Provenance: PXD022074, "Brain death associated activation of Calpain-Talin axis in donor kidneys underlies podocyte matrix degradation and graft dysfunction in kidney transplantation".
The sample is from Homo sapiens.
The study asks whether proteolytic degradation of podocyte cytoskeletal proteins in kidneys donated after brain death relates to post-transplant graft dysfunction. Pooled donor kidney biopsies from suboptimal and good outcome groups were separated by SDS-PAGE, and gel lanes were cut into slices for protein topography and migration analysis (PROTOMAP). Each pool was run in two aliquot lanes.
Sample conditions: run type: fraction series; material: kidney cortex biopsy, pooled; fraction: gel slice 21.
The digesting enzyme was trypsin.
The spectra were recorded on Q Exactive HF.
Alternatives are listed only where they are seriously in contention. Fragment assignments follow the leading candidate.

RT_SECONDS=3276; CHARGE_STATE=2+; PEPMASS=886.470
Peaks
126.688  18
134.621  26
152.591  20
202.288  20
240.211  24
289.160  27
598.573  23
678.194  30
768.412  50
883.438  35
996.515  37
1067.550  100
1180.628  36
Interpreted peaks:
mz,ion
768.412,y7
883.438,y8
996.515,y9
1067.550,y10
1180.628,y11
Top hit: LYDSLLALDGHIQSAR
Match confidence: fairly confident
Formula: C78H126N22O25
Theoretical neutral mass: 1770.9264 Da
Bond coverage: 5 of 15
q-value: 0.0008
Protein match: Claudin-19 (CLDN19, Q8N6F1)
Position in protein: 66-81
Protein's organism: Homo sapiens
Precursor neutral mass: 1770.925 Da